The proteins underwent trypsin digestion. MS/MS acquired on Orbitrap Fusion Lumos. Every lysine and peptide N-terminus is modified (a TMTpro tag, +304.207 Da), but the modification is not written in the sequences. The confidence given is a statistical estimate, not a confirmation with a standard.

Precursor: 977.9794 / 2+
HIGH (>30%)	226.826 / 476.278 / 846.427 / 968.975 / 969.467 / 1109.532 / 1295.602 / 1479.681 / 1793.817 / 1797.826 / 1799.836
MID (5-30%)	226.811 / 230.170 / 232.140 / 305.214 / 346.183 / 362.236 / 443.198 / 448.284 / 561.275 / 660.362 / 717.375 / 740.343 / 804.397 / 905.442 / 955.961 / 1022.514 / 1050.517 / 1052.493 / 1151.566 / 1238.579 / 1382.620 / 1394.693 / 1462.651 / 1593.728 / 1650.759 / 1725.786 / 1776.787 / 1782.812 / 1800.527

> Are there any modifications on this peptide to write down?
No modifications to list.

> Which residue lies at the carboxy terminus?
Arginine, symbol R.

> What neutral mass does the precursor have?
1953.944 Da, calculated as (m/z − 1.00728) × 2.

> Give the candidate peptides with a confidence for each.
GNPSGEGFTSGVTNNGR
Chance of being right: 99%

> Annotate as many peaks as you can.
232.140 [y2] | 305.214 [intact tag] | 346.183 [y3] | 362.236 [b1] | 443.198 [y4-NH3] | 448.284 [a2] | 476.278 [b2] | 561.275 [y5] | 660.362 [b4] | 740.343 [y15(2+)] | 804.397 [y8] | 846.427 [b6] | 905.442 [y9] | 968.975 [precursor-H2O(2+)] | 969.467 [precursor-NH3(2+)] | 1050.517 [b8] | 1109.532 [y11] | 1151.566 [b9] | 1382.620 [y14] | 1394.693 [b12] | 1462.651 [y15-NH3] | 1479.681 [y15] | 1593.728 [y16]

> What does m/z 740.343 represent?
The annotation at m/z 740.343 is y15(2+), which stands for the last 15 residues (PSGEGFTSGVTNNGR), charge 2+.

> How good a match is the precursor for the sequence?
From the calculated m/z, 977.9805, an error of -1.2 ppm follows.

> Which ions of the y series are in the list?
y2, y3, y5, y8, y9, y11, y14, y15 and y16.

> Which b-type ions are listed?
b1, b2, b4, b6, b8, b9 and b12.